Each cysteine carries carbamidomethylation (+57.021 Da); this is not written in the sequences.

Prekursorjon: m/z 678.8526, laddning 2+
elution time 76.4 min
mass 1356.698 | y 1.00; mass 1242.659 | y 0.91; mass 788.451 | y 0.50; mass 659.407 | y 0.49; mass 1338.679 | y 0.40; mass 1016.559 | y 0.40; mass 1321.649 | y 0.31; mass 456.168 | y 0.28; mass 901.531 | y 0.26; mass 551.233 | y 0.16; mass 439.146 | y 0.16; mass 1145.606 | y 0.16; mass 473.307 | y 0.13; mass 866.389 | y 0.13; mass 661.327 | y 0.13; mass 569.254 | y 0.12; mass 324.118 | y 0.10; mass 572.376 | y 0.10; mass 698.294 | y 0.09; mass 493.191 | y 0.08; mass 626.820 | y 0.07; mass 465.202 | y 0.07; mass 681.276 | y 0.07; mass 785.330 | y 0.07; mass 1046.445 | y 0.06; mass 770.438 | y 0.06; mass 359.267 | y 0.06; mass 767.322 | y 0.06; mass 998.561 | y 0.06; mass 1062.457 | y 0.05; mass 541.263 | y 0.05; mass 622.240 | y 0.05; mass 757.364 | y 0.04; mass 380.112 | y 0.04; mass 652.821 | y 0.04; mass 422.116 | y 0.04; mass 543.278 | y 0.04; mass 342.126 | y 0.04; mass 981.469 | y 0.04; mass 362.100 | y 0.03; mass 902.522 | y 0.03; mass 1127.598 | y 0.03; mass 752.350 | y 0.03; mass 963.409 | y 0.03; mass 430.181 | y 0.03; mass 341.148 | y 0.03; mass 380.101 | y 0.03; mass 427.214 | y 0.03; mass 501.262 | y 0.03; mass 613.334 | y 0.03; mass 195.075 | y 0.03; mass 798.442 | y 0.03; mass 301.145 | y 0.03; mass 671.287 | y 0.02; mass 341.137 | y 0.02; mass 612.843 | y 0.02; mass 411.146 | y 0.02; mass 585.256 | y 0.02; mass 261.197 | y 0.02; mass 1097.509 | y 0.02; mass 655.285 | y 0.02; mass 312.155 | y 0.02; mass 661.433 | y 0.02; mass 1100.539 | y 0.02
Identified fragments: 659.407 (y_6) | 1242.659 (y_11) | 698.294 (b_6) | 1097.509 (b_10) | 681.276 (b_6-NH3) | 1356.698 (p)
Best match: NMFFTGVTAQIK
Confidence in the match: 75%
Competing matches: none in contention
Precursor neutral mass: 1355.691 Da

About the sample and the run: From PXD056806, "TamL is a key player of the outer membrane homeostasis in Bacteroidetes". The sample analysed here came from Flavobacterium johnsoniae. Sample conditions: medium: CYE medium. Protein cleavage by trypsin. Analysis was carried out on timsTOF Pro.